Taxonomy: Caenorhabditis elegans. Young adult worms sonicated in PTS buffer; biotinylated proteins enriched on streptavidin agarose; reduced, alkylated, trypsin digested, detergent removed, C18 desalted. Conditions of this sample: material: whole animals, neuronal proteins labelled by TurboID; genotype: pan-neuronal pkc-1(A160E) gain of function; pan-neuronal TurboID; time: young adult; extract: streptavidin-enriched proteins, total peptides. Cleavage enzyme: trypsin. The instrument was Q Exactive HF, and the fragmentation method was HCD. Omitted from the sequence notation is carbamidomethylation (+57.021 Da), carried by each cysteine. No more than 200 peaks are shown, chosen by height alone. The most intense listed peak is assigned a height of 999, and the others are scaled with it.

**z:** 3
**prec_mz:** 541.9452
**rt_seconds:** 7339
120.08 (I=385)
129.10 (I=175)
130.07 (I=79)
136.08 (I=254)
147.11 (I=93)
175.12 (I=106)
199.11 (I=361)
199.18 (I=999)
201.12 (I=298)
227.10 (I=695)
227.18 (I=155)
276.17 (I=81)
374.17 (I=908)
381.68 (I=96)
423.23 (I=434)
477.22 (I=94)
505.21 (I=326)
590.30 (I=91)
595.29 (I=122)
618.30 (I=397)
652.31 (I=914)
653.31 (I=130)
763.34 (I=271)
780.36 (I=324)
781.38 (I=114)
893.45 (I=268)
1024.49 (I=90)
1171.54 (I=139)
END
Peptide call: IIPEFMIQGGDFTR
Probability: 0.99
Competing matches: none
PTMs: none | Molecular formula: C74H114N18O21S | Theoretical neutral mass: 1622.8127 Da | Error: +0.7 ppm | Backbone bonds with an ion: 10 of 13 | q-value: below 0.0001 | Observed mass: 1622.814 Da | Residues the ladder does not order: P3-E4, G10-D11
Fragment matches:
120.08 → F immonium
175.12 → y1
199.11 → int PE-CO
199.18 → a2
227.10 → int PE
227.18 → b2
276.17 → y2
374.17 → int PEF
381.68 → y7-H2O++
423.23 → y3
505.21 → int PEFM
595.29 → y5
618.30 → int PEFMI
652.31 → y6
653.31 → y6 isotope
763.34 → y7-NH3
780.36 → y7
893.45 → y8
1024.49 → y9
1171.54 → y10